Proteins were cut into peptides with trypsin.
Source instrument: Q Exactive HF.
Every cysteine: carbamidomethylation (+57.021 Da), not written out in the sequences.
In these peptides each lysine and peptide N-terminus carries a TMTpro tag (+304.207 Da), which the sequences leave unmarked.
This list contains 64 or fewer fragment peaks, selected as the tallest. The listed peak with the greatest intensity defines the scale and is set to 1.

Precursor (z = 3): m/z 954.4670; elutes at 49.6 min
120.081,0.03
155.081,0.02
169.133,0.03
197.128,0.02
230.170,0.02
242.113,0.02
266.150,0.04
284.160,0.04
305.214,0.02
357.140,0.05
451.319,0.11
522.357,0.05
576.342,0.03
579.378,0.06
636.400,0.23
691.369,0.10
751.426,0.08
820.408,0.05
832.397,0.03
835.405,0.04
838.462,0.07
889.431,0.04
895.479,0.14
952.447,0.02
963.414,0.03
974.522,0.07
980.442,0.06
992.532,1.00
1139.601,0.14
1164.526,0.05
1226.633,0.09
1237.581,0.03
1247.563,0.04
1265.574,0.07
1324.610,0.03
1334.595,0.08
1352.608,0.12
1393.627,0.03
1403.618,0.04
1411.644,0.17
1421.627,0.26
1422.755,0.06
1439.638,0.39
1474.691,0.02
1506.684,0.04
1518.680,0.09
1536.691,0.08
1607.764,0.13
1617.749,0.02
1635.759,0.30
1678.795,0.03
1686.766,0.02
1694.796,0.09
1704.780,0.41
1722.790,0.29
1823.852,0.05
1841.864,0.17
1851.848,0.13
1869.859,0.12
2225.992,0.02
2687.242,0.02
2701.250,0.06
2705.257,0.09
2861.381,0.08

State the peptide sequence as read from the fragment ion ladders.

The precursor appears at m/z 954.4670 with charge 3+; its neutral mass is 2860.379 Da.

y series | from C-terminus | start H2O + H+ (19.018):
y1 451.319: +432.301 = K(+304.21)
y2 522.357: +71.038 = A
y3 579.378: +57.021 = G
y4 636.400: +57.022 = G
y5 751.426: +115.026 = D
y6 838.462: +87.036 = S
y7 895.479: +57.017 = G
y8 992.532: +97.053 = P
y9 1139.601: +147.069 = F
y10 1226.633: +87.032 = S
y12 1422.755: +196.122 = possibly P + V
What is left from the last y ion to MH+: 1438.63 = residues left unassigned

The b series is read from the N-terminus and starts from a proton (1.007):
b2 576.342: +575.335 = possibly D + R, after taking off the terminal +304.21
b3 691.369: +115.027 = D
b4 820.408: +129.039 = E
b5 980.442: +160.034 = C(+57.02)
b7 1164.526: +184.084 = possibly P + S
b8 1265.574: +101.048 = T
b9 1352.608: +87.034 = S
b10 1439.638: +87.030 = S
b11 1536.691: +97.053 = P
b12 1635.759: +99.068 = V
b13 1722.790: +87.031 = S
b14 1869.859: +147.069 = F
b 2225.992: +356.133 = residues left unassigned

From these steps alone: [575.335 Da]DEC[184.084 Da]TSSPVSFPGSDGGAK.

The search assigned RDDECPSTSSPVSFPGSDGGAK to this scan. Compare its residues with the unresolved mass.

575.335 Da is [+304.2071]-RD, whose residues add up to 575.335.
184.084 Da is PS, whose residues add up to 184.085.
Its calculated mass is 2860.379 Da, and the precursor gives 2860.379.

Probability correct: 0.99
Matched peaks: 451.32 = y_1, 522.36 = y_2, 579.38 = y_3, 636.40 = y_4, 751.43 = y_5, 838.46 = y_6, 895.48 = y_7, 992.53 = y_8, 1139.60 = y_9, 1226.63 = y_10, 1422.76 = y_12, 576.34 = b_2, 691.37 = b_3, 820.41 = b_4, 980.44 = b_5, 1164.53 = b_7, 1265.57 = b_8, 1352.61 = b_9, 1439.64 = b_10, 1536.69 = b_11, 1635.76 = b_12, 1722.79 = b_13, 1869.86 = b_14, 2225.99 = b_18, 974.52 = y_8-H2O, 963.41 = b_5-NH3, 1247.56 = b_8-H2O, 1334.60 = b_9-H2O, 1421.63 = b_10-H2O, 1518.68 = b_11-H2O, 1617.75 = b_12-H2O, 1704.78 = b_13-H2O, 1851.85 = b_14-H2O, 952.45 = a_5, 1237.58 = a_8, 1324.61 = a_9, 1411.64 = a_10, 1607.76 = a_12, 1694.80 = a_13, 1841.86 = a_14, 2861.38 = precursor, 155.08 = int(PG), 169.13 = int(PV-CO), 197.13 = int(PV), 242.11 = int(PGS), 266.15 = int(SPV-H2O), 284.16 = int(SPV), 357.14 = int(PGSD), 120.08 = Imm-F, 305.21 = cleaved tag